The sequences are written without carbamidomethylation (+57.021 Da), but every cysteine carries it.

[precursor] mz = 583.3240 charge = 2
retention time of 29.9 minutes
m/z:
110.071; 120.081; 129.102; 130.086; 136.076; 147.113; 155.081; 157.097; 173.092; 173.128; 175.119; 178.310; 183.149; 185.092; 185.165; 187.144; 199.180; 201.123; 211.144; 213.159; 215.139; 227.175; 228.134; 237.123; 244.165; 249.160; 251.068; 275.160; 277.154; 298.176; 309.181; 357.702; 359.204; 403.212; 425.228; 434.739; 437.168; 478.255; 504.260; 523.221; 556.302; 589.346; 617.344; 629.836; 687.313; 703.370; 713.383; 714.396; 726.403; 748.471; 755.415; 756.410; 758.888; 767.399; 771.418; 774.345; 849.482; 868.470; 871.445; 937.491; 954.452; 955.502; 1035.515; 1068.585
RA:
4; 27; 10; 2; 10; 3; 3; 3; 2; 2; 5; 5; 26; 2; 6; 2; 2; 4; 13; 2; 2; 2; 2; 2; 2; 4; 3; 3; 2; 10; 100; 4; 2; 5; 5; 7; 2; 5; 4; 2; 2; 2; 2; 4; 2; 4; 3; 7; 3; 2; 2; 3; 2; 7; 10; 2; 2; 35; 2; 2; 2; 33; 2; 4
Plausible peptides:
1. PISPGPLTPMR | 99%
Modifications: none | Matched intensity: 44% | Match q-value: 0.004 | Protein: Microtubule-associated protein 2 (MAP2, P11137) | Neutral mass: 1164.633 Da | Peptide ends: one end was not made by the enzyme | Stretches of unproven order: P9-M10
Fragment matches:
155.081: internal-PG
157.097: internal-SP-CO
173.128: internal-IS-CO
175.119: y1
183.149: a2
185.092: internal-SP
187.144: internal-LT-CO
201.123: internal-IS
211.144: b2
215.139: internal-LT
298.176: b3
357.702: y6²⁺
403.212: y3
434.739: y8²⁺
478.255: y9²⁺
504.260: y4
617.344: y5
714.396: y6
771.418: y7
868.470: y8
937.491: y9-H2O
955.502: y9
1068.585: y10

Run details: Organism: Homo sapiens. Sample conditions: material: frontal cortex; clinical group: Alzheimer disease; extract: sarkosyl-insoluble Tau fraction. Enzyme: trypsin. Mass spectrometer Orbitrap Fusion Lumos, fragmentation HCD.